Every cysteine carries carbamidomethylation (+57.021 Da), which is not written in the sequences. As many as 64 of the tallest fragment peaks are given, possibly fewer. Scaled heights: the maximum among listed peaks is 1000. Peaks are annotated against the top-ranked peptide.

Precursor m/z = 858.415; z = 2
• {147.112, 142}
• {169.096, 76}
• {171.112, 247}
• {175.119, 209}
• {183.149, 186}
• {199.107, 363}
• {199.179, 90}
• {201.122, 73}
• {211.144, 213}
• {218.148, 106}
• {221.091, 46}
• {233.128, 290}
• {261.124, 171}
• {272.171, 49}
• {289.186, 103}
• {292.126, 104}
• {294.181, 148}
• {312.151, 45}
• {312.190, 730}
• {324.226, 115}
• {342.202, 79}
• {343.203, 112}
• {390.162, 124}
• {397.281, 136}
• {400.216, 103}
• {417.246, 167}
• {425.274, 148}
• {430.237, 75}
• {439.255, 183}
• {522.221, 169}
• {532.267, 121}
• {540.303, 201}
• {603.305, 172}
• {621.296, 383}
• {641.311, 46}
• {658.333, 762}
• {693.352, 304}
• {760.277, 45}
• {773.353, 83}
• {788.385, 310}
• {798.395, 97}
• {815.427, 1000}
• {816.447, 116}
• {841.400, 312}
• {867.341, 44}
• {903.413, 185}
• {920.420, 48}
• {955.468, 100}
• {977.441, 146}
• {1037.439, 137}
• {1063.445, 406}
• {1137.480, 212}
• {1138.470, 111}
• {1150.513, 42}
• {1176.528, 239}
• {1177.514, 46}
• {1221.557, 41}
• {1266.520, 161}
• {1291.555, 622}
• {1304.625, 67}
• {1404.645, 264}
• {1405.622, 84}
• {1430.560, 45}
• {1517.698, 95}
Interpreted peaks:
mz,ion
147.112,y1
171.112,a2
183.149,int(PL-CO)
199.107,b2
201.122,y2-NH3
211.144,int(PL)
218.148,y2
289.186,y3
294.181,b3-H2O
312.190,b3
324.226,int(PLI)
342.202,int(LID)
397.281,a4
400.216,y4-NH3
417.246,y4
425.274,b4
439.255,int(PLID)
532.267,y5
540.303,b5
603.305,y6
788.385,y8
903.413,y9
1063.445,y10
1176.528,y11
1291.555,y12
1404.645,y13
Sequence: TPLIDLCDGQADQAAK
Confidence: very strong
PTMs: only the fixed ones
Chemical formula: C71H118N20O27S
Monoisotopic mass: 1714.8196 Da
Cleavages seen: 13 of 15
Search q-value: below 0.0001
From protein: Constitutive coactivator of PPAR-gamma-like protein 1 (FAM120A, Q9NZB2)
Residues: 819-834
Taxon: Homo sapiens
Neutral mass: 1714.815 Da
Residues the ladder does not order: T1-P2, G9-Q10

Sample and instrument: The sample material stems from Homo sapiens. Sample details: material: primary meningeal cells; extract: tryptic digest, total proteome. The protein sample was treated with trypsin for digestion. The instrument was Q Exactive HF.